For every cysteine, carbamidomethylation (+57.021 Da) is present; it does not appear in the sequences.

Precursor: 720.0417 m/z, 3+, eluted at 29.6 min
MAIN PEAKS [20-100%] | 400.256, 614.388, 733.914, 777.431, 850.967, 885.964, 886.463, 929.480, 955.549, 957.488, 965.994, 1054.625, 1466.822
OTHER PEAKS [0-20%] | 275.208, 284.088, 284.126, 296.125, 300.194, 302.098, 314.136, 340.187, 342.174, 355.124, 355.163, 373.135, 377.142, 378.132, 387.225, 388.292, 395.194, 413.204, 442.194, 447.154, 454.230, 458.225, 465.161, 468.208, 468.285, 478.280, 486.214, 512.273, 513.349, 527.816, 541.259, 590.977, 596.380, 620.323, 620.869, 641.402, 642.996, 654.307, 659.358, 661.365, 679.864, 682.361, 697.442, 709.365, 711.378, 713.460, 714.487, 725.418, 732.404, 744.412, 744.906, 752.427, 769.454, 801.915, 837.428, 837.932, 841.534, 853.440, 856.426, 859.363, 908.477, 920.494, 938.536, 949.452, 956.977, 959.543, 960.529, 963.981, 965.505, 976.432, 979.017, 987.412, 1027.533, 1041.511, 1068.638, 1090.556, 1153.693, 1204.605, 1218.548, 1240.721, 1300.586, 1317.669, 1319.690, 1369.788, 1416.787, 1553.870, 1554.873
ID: NLN[+0.9840]DFSPESVVNQVPELKK
Confidence in the match: 45%
Also possible: NLNDFSPESVVNQVPELKK via the M+1 peak, 40%; N[+0.9840]LNDFSPESVVNQVPELKK, 10%
Source protein: Type VI secretion system-associated protein (MXAN_4807, Q1D305); Protein positions: 97-115; Taxon: Myxococcus xanthus; Measured neutral mass: 2157.103 Da
Labelled peaks for the leading candidate:
614.388	y5+
733.914	y13++
965.994	y17++
955.549	y8+
777.431	y14++
1466.822	y13+
1054.625	y9+
850.967	y15++
957.488	y17-NH3++
713.460	y6+
908.477	y16++
1240.721	y11+
275.208	y2+
956.977	y17-H2O++
468.285	internal PELK
454.230	internal QVPE
314.136	internal SPE
465.161	internal N[+0.9840]DFS
388.292	y3+
1153.693	y10+
340.187	internal PEL
296.125	internal SPE-H2O
342.174	internal VNQ
478.280	y8++
1300.586	b12-NH3+
938.536	y8-NH3+
378.132	internal N[+0.9840]DF
527.816	y9++
987.412	b9-H2O+
512.273	internal PESVV
413.204	internal PESV
1554.873	y14+ 13C
620.869	y11++
596.380	y5-H2O+
1553.870	y14+

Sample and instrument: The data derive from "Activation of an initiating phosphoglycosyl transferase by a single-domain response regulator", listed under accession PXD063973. Organism of origin: Myxococcus xanthus DK 1622. The sample: strain: DK1622 background; material: cells. Digested with trypsin. Peptides were fragmented with HCD and the spectra were recorded on Orbitrap Exploris 480.